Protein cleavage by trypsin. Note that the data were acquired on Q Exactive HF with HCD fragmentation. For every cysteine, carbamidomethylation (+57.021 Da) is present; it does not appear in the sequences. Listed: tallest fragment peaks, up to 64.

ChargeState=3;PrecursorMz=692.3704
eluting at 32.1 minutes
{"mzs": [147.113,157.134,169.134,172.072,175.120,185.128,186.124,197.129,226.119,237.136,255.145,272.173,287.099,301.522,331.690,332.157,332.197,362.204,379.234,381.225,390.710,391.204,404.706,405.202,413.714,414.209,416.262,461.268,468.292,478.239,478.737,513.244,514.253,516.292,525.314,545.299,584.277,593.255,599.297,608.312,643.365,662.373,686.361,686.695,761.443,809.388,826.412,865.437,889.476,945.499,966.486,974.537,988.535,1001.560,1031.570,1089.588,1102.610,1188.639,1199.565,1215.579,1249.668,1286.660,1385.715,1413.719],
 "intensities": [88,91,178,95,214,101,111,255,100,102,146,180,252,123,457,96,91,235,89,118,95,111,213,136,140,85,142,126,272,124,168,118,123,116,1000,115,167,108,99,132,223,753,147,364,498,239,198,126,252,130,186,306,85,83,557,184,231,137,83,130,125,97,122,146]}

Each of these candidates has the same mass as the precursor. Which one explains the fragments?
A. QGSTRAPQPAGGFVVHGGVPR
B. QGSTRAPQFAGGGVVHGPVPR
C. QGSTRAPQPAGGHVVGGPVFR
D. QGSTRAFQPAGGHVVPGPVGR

Select B (QGSTRAPQFAGGGVVHGPVPR). Tally of matched b and y ions: 7 for A, 19 for B, 5 for C and 6 for D.

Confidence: 99%
Peak assignments:
525.314 → y5
662.373 → y6
1031.570 → y11
761.443 → y7
331.690 → y6 2+
686.695 → p-NH3 3+
974.537 → y10
468.292 → y4
197.129 → internal PV
809.388 → b8-NH3
1102.610 → y12
175.120 → y1
404.706 → b8-H2O 2+
826.412 → b8
272.173 → y2
169.134 → internal PV-CO
478.737 → b9-NH3 2+
584.277 → b6-NH3
686.361 → p-H2O 3+
255.145 → y2-NH3
1413.719 → b15
413.714 → b8 2+
405.202 → b8-NH3 2+
945.499 → y19 2+
1215.579 → b13
1249.668 → y13
478.239 → b9-H2O 2+
514.253 → b10-NH3 2+
513.244 → b5-NH3
381.225 → y7 2+
516.292 → y11 2+
186.124 → y3 2+
237.136 → internal VH
226.119 → internal PQ
599.297 → b13-H2O 2+
172.072 → internal GGG